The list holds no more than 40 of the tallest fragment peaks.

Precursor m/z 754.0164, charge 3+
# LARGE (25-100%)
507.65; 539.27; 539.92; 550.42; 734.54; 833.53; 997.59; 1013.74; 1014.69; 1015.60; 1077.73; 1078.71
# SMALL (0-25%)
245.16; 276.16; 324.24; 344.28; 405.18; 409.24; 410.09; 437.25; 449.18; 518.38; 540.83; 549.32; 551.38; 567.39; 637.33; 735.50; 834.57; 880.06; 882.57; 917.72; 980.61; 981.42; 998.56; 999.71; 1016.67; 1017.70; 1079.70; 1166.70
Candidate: QPDLLSMDDPAPM[Oxidation]VSELEEK (very high)
PTMs: oxidation on M13
Elemental formula: C95H154N22O37S2
Calculated mass: 2259.0287 Da
Mass error: -0.6 ppm
Intensity explained: 46%
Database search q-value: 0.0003
Observed mass: 2259.027 Da
Stretches of unproven order: Q1-L5, S6-D9, P10-A11, S15-E16, E19-K20
Peak annotations:
1077.73 → y(9)
1078.71 → y(9) M+1
997.59 → b(9)-18
1015.60 → b(9)
833.53 → y(7)
734.54 → y(6)
550.42 → b(5)-17
1016.67 → b(9) M+1
437.25 → b(4)-17
324.24 → b(3)-17 or y(5)^2
834.57 → y(7) M+1
276.16 → y(2)
405.18 → y(3)
980.61 → y(8)
567.39 → b(5)
735.50 → y(6) M+1
549.32 → b(5)-18
551.38 → b(5)-17 M+1
518.38 → y(4)
882.57 → b(8)-18

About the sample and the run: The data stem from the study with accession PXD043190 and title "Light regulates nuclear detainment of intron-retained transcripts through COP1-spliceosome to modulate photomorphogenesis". The sample was obtained from Arabidopsis thaliana. Sample details: genotype: DCS4 overexpression (Flag tag); treatment: immunoprecipitation bait DCS4 (Flag tag). Digestion was done with trypsin. How were the spectra acquired? On Orbitrap Fusion, using HCD. Fragment m/z values are accurate only to about 0.5.